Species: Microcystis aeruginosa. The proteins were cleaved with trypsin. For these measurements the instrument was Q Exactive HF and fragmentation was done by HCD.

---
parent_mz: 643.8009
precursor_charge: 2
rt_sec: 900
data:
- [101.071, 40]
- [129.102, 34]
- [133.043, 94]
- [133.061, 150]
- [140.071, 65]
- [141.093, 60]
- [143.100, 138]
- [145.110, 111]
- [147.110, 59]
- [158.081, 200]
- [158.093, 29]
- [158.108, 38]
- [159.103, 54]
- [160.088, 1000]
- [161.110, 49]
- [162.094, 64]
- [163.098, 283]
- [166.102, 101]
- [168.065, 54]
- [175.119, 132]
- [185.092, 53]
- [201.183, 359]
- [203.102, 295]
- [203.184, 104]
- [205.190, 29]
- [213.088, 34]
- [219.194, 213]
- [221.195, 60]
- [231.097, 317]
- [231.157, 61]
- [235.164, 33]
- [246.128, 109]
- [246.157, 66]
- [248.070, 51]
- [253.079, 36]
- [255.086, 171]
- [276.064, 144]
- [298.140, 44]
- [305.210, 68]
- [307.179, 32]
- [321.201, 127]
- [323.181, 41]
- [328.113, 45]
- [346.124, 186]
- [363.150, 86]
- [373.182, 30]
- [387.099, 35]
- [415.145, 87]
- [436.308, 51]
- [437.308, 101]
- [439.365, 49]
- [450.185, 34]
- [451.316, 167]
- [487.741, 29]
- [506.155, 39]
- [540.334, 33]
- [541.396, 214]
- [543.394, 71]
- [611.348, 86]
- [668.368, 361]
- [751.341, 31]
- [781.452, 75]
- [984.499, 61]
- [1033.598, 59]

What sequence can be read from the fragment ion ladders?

A neutral mass of 1285.587 Da follows from the precursor at m/z 643.8009 with charge 2+.

y series | from C-terminus | start H2O + H+ (19.018):
y1 451.316: +432.298 = K(+304.21)
y2 611.348: +160.032 = C(+57.02)
y3 668.368: +57.020 = G
y4 781.452: +113.084 = L/I
Spacing between the final y ion and MH+: 505.14 = an unread stretch

b-ion series, N-terminus onward, starting at 1.007 (a proton):
b2 231.097: +230.090 = a gap, perhaps E + T, or M + V
b3 346.124: +115.027 = D
b4 506.155: +160.031 = C(+57.02)

These steps get as far as [gap 230.090]DC[Carbamidomethyl]LGC[Carbamidomethyl]K[iTRAQ8plex], leaving the gaps open. Mass does not tell L from I, so L stands for either.

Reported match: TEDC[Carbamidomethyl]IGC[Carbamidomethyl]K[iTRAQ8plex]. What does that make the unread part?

230.090 Da is TE, whose residues add up to 230.090.
Total: 1285.595 Da calculated, 1285.587 Da from the precursor.

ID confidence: 0.99
Ion assignments: 133.04 (imm. C(cam)), 203.10 (a2), 213.09 (b2-H2O), 231.10 (b2), 305.21 (intact tag), 328.11 (b3-H2O), 346.12 (b3), 451.32 (y1), 506.16 (b4), 611.35 (y2), 668.37 (y3), 781.45 (y4)